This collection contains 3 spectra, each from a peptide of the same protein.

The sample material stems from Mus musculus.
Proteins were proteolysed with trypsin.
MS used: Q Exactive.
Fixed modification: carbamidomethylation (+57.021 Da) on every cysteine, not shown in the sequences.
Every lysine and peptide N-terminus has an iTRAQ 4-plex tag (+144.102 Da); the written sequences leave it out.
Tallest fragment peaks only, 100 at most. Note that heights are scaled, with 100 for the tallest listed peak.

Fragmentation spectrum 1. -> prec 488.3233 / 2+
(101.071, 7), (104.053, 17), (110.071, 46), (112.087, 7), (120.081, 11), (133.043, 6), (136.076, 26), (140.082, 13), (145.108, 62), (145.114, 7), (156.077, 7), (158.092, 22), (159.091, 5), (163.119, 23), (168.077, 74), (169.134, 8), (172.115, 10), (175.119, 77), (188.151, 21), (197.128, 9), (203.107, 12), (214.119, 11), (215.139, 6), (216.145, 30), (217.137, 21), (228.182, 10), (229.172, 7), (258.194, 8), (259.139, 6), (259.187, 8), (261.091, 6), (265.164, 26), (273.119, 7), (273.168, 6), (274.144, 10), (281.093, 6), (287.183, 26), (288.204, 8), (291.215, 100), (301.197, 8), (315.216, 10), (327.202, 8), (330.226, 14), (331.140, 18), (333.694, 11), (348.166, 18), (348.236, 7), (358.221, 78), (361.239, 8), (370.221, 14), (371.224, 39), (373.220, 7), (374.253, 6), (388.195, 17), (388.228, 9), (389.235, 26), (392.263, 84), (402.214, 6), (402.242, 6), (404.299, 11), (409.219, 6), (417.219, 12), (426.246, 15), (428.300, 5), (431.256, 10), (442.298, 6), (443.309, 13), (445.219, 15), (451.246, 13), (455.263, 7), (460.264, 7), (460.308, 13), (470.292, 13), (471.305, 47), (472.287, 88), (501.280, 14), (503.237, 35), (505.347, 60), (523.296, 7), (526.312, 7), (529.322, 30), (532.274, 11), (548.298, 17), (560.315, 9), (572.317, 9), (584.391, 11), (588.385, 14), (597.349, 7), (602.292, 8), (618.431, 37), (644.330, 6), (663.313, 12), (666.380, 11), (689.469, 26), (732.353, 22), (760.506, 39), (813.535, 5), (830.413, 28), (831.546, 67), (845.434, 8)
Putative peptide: AAALLTK
Reliability: high, 99%
Fragment ions: tag ion at 145.108; a1 at 188.151; b1 at 216.145; a2 at 259.187; b2 at 287.183; y1 at 291.215; a3 at 330.226; b3 at 358.221; y2-H2O at 374.253; y2 at 392.263; a4 at 443.309; b4 at 471.305; y3 at 505.347; b5 at 584.391; y4 at 618.431; y5 at 689.469; y6 at 760.506

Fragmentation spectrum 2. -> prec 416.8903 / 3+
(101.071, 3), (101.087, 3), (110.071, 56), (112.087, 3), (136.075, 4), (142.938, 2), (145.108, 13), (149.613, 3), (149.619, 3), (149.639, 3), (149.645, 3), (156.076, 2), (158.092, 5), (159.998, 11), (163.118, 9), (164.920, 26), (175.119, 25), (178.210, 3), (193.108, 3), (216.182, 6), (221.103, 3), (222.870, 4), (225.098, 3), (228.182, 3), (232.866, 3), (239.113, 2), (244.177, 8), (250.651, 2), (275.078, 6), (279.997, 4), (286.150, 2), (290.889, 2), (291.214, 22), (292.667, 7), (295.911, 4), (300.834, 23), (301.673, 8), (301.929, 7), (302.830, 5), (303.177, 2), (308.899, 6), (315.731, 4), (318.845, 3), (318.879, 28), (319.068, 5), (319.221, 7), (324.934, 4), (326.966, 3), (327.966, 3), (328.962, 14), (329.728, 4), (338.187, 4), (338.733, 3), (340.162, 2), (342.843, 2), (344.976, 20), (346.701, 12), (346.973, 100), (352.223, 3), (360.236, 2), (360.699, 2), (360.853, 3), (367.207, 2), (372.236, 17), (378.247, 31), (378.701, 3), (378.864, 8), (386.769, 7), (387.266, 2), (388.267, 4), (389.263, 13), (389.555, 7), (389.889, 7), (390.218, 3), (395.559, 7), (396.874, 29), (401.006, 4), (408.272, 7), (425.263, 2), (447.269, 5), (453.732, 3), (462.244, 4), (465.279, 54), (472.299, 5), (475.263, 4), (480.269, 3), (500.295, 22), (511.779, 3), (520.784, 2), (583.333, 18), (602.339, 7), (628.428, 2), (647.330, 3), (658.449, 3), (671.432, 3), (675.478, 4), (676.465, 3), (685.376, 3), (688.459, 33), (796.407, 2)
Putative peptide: VQQM(ox)HSSK
Reliability: high, 99%
Fragment ions: immonium Q at 101.071; immonium H at 110.071; tag ion at 145.108; a1 at 216.182; b1 at 244.177; y1 at 291.214; y4-H2O 2+ at 292.667; y4 2+ at 301.673; y2-H2O at 360.236; b2 at 372.236; y2 at 378.247; precursor-CH4SO 3+ at 395.559; y3-H2O at 447.269; y3 at 465.279; a3 at 472.299; b3 at 500.295; b4-CH4SO at 583.333; y4 at 602.339; b4 at 647.330; y5-CH4SO at 685.376

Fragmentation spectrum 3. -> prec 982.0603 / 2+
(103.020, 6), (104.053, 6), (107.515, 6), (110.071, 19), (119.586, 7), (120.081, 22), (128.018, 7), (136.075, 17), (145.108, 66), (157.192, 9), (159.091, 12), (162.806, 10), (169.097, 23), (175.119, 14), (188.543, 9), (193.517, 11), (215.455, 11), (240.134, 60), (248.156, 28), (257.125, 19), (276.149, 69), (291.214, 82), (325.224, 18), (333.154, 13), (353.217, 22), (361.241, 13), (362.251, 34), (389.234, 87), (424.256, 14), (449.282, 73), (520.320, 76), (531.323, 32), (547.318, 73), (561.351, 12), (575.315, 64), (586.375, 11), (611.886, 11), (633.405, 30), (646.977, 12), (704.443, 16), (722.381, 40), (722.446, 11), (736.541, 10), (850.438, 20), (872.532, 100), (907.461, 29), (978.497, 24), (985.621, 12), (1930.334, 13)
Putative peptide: MLWFQGAIPAAIASAK
Reliability: high, 99%
Fragment ions: immonium M at 104.053; immonium F at 120.081; tag ion at 145.108; immonium W at 159.091; int PA at 169.097; int PAA at 240.134; a1 at 248.156; int QGA at 257.125; b1 at 276.149; y1 at 291.214; int FQG at 333.154; int AIPA at 353.217; a2 at 361.241; y2 at 362.251; b2 at 389.234; int PAAIA at 424.256; y3 at 449.282; y4 at 520.320; a3 at 547.318; b3 at 575.315; y5 at 633.405; y6 at 704.443; b4 at 722.381; b5 at 850.438; y8 at 872.532; b6 at 907.461; b7 at 978.497; y9 at 985.621

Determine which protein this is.
UBX domain-containing protein 4 (Ubxn4, Q8VCH8).

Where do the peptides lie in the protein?
MLWFQGAIPAAIASAK (1-16), VQQMHSSK (109-116), AAALLTK (293-299).

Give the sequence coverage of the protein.
6% (31 of 506 residues).